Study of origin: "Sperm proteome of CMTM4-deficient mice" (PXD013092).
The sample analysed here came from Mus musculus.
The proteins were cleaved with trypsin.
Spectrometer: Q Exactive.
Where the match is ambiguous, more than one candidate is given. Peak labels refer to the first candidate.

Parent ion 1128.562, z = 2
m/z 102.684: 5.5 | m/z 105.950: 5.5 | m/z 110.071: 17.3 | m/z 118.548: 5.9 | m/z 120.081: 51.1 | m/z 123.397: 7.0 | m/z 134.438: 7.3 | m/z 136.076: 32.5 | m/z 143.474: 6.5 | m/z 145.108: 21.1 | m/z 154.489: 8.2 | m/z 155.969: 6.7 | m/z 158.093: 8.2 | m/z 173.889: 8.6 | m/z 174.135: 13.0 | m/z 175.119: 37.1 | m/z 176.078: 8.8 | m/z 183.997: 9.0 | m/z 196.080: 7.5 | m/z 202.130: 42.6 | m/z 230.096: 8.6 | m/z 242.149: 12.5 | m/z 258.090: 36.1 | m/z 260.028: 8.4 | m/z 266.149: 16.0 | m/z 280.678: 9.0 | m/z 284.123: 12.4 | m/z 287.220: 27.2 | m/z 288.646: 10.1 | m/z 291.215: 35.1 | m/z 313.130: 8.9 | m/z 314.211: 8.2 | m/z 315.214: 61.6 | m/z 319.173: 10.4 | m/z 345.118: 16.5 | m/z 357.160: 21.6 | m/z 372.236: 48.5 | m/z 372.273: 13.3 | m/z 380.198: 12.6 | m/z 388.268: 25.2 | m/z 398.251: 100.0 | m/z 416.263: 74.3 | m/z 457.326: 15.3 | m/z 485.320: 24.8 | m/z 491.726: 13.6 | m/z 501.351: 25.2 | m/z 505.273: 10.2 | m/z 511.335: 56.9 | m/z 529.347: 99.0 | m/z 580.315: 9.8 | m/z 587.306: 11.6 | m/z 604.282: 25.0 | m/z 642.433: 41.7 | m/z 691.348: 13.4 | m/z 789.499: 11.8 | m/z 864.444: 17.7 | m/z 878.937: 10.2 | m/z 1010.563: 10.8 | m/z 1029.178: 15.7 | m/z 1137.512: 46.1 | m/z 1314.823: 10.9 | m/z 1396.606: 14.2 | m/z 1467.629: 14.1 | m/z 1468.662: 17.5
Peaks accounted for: y1 +R = 175.119; y3 +SG = 319.173; y5 +SV = 505.273; y6 +W = 691.348; y11 = 1137.512; y15 = 1467.629; b1 +(+144.10)-G = 202.130; b2 +L = 315.214; b3 +T = 416.263; b4 +L = 529.347; b5 +L = 642.433; b6 +F = 789.499; y1-NH3 = 158.093; b3-H2O = 398.251; b4-H2O = 511.335; a1 = 174.135; a2 = 287.220; a3 = 388.268; a4 = 501.351; imm. F = 120.081; whole tag = 145.108
Best candidate: (+144.10)-GLTLLFASGDTGAGC(+57.02)WSVSGR
Confidence in the match: near certain
Share of listed intensity explained: 56% | Cleavages seen: 11 of 20 | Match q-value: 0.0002 | Precursor neutral mass: 2255.109 Da | Residues the ladder does not order: A7-D10, T11-C15, S17-V18, S19-G20